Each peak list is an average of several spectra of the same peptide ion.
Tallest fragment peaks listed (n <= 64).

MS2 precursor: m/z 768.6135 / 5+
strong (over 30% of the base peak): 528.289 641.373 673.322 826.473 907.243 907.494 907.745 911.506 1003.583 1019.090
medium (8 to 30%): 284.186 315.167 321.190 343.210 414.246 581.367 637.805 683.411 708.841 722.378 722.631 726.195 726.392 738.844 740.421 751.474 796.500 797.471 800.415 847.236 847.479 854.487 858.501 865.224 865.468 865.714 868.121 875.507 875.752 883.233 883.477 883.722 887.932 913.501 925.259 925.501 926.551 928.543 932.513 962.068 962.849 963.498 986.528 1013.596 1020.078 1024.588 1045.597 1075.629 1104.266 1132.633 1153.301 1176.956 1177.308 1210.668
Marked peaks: 343.210 [y3 +PAR], 414.246 [y4 +A], 528.289 [y5 +N], 641.373 [y6 +I], 321.190 [y6++], 854.487 [y9 +GGV], 911.506 [y10 +G], 1024.588 [y11 +L], 926.551 [y18++], 962.068 [y19++ +A], 1019.090 [y20++ +N], 1075.629 [y21++ +I], 1104.266 [y32+++], 1176.956 [y34+++ +AF], 673.322 [b13++], 708.841 [b14++ +A], 1132.633 [y22-NH3++], 1177.308 [y34+++ isotope]
Interpretation: AAAPAFSEESIRDAAAMINAAKRPVLYLGGGVINAPAR
Certainty: 90%
Close rivals: none in contention
Chemical formula: C169H276N50O50S
Calculated monoisotopic mass: 3838.0312 Da
From protein: Acetolactate synthase isozyme 1 large subunit (ilvB, P08142)
Location: 191-228
Residues whose order the peaks leave open: A1-P4, A5-F6, S7-D13, A15-M17, A21-Y27, G30-V32, P36-R38

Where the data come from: Organism: Escherichia coli. Note that fragmentation was by HCD.